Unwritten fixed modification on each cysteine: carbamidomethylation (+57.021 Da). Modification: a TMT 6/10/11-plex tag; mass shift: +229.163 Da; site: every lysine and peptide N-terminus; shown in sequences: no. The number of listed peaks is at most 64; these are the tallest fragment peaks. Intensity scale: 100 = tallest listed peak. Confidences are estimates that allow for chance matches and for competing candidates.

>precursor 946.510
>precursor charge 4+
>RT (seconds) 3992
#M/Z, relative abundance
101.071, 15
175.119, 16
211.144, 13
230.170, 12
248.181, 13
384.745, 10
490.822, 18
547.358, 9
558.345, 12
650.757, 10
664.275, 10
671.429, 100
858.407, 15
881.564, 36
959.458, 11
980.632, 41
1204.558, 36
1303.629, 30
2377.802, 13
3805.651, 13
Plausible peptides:
  IQSIPLVIGQFLEAVDQNTAIVGSTTGSNYYVR	0.90
Modifications: only the fixed ones | Monoisotopic mass: 3782.0093 Da | Intensity explained: 78% | Cleavages seen: 9 of 32 | Observed mass: 3782.011 Da
Ions assigned: 175.12 -> y1, 858.41 -> y7, 959.46 -> y8, 1204.56 -> y11, 1303.63 -> y12, 558.35 -> b3, 671.43 -> b4, 881.56 -> b6, 980.63 -> b7, 211.14 -> internal IP, 101.07 -> immonium Q, 230.17 -> intact tag

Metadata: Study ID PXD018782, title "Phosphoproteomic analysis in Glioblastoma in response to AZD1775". The analysed material came from Homo sapiens. Peptides were generated by digestion with trypsin. The method of fragmentation was HCD.